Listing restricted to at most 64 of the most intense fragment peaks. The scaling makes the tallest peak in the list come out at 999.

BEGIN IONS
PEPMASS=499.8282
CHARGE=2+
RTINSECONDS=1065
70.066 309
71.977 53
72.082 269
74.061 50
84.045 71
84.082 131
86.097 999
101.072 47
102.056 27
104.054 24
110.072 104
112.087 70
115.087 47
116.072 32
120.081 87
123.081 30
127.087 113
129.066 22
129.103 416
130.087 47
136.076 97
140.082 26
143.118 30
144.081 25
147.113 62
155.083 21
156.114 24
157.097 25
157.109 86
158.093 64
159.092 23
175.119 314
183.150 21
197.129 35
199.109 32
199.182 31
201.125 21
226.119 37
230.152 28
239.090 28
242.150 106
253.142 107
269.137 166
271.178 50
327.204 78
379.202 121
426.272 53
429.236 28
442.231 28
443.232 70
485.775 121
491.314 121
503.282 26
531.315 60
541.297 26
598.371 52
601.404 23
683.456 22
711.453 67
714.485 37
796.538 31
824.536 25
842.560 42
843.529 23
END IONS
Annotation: {"y1 +R": 175.119, "y5": 601.404, "y6 +L": 714.485, "b5": 598.371, "b6 +L": 711.453, "b7 +L": 824.536, "y1-H2O": 157.109, "y1-NH3": 158.093, "y2-NH3": 271.178, "a6": 683.456, "a7": 796.538, "prec-NH3^2+": 491.314, "immonium Q-NH3": 84.045, "immonium L/I": 86.097, "immonium Q": 101.072, "immonium R-NH3": 112.087}
Rank 1: RQLSLLLR (confidence 0.90)
Modified residues: none
Molecular formula: C44H83N15O11
Calculated mass: 997.6396 Da
Precursor error: +2.2 ppm
Bond coverage: 5 of 7
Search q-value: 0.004
From protein: ATP synthase subunit alpha (atpA, A0A0K2G725)
Position in protein: 271-278
Protein's organism: Nitrospira moscoviensis
Neutral mass: 997.642 Da
Termini: one end was not made by the enzyme
Stretches of unproven order: R1-Q2, S4-L5

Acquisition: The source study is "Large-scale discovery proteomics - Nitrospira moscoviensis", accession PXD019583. In terms of species, the sample is from Nitrospira moscoviensis. Experimental condition: strain: M-1; genome: NZ_CP011801.1; material: cells; medium: NOB mineral salts medium with nitrite; setting: membrane bioreactor, steady state; extract: membrane protein fraction (DDM solubilised). Proteins were proteolysed with trypsin. Acquisition instrument: Q Exactive.